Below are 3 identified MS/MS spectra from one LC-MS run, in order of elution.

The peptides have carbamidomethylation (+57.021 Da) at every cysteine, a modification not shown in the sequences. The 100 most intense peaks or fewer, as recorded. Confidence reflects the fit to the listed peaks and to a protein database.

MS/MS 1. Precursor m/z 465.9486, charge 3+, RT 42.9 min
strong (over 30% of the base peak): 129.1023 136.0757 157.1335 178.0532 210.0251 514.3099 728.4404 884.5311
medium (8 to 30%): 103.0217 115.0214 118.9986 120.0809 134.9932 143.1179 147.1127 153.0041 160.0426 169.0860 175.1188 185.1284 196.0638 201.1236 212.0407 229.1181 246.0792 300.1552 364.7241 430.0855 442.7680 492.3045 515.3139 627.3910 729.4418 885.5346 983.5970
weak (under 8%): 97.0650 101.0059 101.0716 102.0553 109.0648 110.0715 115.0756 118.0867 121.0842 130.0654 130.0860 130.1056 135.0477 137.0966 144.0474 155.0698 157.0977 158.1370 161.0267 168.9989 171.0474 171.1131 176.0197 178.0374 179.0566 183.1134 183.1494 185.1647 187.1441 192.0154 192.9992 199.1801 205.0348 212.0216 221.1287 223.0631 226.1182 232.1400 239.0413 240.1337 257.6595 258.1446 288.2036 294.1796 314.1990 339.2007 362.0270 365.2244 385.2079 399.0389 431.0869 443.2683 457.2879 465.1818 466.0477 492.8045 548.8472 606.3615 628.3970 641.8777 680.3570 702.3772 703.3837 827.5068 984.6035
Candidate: LADLVGVTLGPKGR - 99%
Peak annotations: 157.1335 is a2, 158.1370 is a2 M+1, 175.1188 is y1, 185.1284 is b2, 232.1400 is y2, 240.1337 is int GVT-H2O, 257.6595 is y5^2+, 258.1446 is int GVT, 300.1552 is b3, 314.1990 is y6^2+, 364.7241 is y7^2+, 365.2244 is y7^2+ M+1, 385.2079 is int DLVG, 442.7680 is y9^2+, 443.2683 is y9^2+ M+1, 457.2879 is y4, 492.3045 is y10^2+, 492.8045 is y10^2+ M+1, 514.3099 is y5, 515.3139 is y5 M+1, 548.8472 is y11^2+, 606.3615 is y12^2+, 627.3910 is y6, 628.3970 is y6 M+1, 641.8777 is y13^2+, 728.4404 is y7, 729.4418 is y7 M+1, 827.5068 is y8, 884.5311 is y9, 885.5346 is y9 M+1, 983.5970 is y10, 984.6035 is y10 M+1

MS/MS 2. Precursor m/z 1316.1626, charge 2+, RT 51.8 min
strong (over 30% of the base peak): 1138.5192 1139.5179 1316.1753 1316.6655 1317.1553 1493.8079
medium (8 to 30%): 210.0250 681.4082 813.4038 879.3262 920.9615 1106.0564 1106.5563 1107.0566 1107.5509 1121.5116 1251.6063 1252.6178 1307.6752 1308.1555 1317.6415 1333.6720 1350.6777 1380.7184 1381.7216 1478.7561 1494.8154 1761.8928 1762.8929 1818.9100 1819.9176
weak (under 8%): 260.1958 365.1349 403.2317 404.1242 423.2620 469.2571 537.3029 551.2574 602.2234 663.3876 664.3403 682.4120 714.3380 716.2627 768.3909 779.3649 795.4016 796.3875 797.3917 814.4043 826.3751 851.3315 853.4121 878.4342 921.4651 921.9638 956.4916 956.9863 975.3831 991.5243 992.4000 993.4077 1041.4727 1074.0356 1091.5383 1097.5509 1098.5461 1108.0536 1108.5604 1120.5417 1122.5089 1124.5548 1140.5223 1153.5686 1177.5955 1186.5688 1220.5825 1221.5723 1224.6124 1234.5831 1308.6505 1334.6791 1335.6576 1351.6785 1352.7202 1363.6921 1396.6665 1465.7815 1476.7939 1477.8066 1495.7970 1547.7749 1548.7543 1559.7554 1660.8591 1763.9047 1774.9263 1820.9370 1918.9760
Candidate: LAAETNNVGPWKVIPSQCENYIK - 99%
Peak annotations: 260.1958 is y2, 404.1242 is int CEN, 423.2620 is y3, 469.2571 is int GPWK, 537.3029 is y4, 602.2234 is int PSQCE, 714.3380 is b7, 716.2627 is int PSQCEN, 795.4016 is b8-H2O, 796.3875 is b8-NH3, 797.3917 is b8-NH3 M+1, 813.4038 is b8, 814.4043 is b8 M+1, 826.3751 is y6, 853.4121 is b9-NH3, 1041.4727 is y8, 1121.5116 is y9-NH3, 1122.5089 is y9-NH3 M+1, 1138.5192 is y9, 1139.5179 is y9 M+1, 1140.5223 is y9 M+2, 1153.5686 is b11, 1186.5688 is b21^2+, 1234.5831 is y10-NH3, 1251.6063 is y10, 1252.6178 is y10 M+1, 1307.6752 is prec-NH3^2+, 1333.6720 is y11-NH3, 1334.6791 is y11-NH3 M+1, 1350.6777 is y11, 1351.6785 is y11 M+1, 1363.6921 is b13-NH3, 1380.7184 is b13, 1381.7216 is b13 M+1, 1476.7939 is b14-NH3, 1477.8066 is b14-NH3 M+1, 1478.7561 is y12, 1493.8079 is b14, 1494.8154 is b14 M+1, 1660.8591 is b16-NH3, 1761.8928 is y14, 1762.8929 is y14 M+1, 1763.9047 is y14 M+2, 1818.9100 is y15, 1819.9176 is y15 M+1

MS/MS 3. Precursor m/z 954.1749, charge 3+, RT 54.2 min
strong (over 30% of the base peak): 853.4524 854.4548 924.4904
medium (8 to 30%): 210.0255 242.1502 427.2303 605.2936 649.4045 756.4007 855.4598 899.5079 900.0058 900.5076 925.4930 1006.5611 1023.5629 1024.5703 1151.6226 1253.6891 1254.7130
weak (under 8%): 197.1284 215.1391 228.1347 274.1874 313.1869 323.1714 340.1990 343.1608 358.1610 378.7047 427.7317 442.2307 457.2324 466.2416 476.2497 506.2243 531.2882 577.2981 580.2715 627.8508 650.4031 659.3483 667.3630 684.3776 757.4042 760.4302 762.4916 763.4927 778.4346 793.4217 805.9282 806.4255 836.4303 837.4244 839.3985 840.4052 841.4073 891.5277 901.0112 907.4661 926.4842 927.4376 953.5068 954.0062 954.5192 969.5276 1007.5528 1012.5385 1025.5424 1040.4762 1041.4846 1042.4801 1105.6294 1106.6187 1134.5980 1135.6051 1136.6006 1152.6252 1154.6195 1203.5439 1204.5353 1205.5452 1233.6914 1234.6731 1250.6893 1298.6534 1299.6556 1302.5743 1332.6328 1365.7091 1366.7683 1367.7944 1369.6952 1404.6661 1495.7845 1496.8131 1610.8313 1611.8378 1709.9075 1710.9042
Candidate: AAVAYEPNKPLVIEDVQVAPPQAGEVR - 99%
Peak annotations: 228.1347 is int VQ, 242.1502 is b3, 274.1874 is y2, 313.1869 is b4, 323.1714 is int PPQ, 340.1990 is int PNK, 343.1608 is int DVQ, 358.1610 is int IED, 378.7047 is y7^2+, 427.2303 is y8^2+, 427.7317 is y8^2+ M+1, 442.2307 is int DVQV, 457.2324 is int VIED, 476.2497 is b5, 531.2882 is y5, 577.2981 is a6, 580.2715 is int PPQAGE, 605.2936 is b6, 649.4045 is int PNKPLV, 650.4031 is int PNKPLV M+1, 659.3483 is y6, 667.3630 is int PLVIED, 756.4007 is y7, 757.4042 is y7 M+1, 805.9282 is b15^2+, 806.4255 is b15^2+ M+1, 836.4303 is y8-NH3, 853.4524 is y8, 854.4548 is y8 M+1, 855.4598 is y8 M+2, 907.4661 is y9-NH3, 924.4904 is y9, 925.4930 is y9 M+1, 926.4842 is b9-H2O, 1023.5629 is y10, 1024.5703 is y10 M+1, 1134.5980 is y11-NH3, 1135.6051 is y11-NH3 M+1, 1136.6006 is y11-NH3 M+2, 1151.6226 is y11, 1152.6252 is y11 M+1, 1154.6195 is b11, 1250.6893 is y12, 1253.6891 is b12, 1365.7091 is y13, 1366.7683 is b13, 1610.8313 is b15, 1611.8378 is b15 M+1, 1709.9075 is b16, 1710.9042 is b16 M+1

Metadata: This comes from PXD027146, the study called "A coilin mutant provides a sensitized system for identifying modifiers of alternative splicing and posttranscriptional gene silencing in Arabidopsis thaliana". Sample species: Arabidopsis thaliana. Protease used: trypsin. Which instrument and fragmentation? Q Exactive and HCD.